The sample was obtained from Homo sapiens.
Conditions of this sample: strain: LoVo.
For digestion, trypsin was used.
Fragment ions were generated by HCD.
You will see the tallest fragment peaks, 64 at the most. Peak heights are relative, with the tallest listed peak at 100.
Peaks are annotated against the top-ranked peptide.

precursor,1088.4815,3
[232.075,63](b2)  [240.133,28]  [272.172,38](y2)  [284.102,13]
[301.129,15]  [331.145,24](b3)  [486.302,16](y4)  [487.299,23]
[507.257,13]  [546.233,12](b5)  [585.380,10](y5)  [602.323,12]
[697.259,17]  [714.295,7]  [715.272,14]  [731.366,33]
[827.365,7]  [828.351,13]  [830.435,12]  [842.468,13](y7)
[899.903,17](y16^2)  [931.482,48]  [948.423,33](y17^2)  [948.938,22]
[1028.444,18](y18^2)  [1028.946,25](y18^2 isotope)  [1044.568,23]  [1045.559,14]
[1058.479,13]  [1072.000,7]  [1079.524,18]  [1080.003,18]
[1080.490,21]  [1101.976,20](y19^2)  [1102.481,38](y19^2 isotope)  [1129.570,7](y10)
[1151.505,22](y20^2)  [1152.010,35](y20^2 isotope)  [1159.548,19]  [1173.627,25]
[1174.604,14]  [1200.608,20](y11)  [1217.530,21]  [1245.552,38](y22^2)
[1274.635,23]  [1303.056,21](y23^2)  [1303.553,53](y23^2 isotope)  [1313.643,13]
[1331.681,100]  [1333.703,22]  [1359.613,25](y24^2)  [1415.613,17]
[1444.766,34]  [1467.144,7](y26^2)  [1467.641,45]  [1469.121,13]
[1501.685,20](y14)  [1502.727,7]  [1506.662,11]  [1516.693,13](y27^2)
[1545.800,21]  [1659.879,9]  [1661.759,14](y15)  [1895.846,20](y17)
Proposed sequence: AC[+57.0215]VSQLN[+0.9840]GMVFC[+57.0215]PHC[+57.0215]GEDASEAQEVTIPR
Confidence in the match: near certain
Molecular formula: C134H211N39O48S4 | Calculated monoisotopic mass: 3262.4152 Da | Intensity explained: 44% | Bond coverage: 18 of 28 | Protein match: Histone-lysine N-methyltransferase EHMT2 (EHMT2, Q96KQ7) | Position in protein: 522-550 | Residues whose order the peaks leave open: A1-C2, S4-Q5, G8-M9, G16-D18, S20-A22, Q23-E24, T26-I27, P28-R29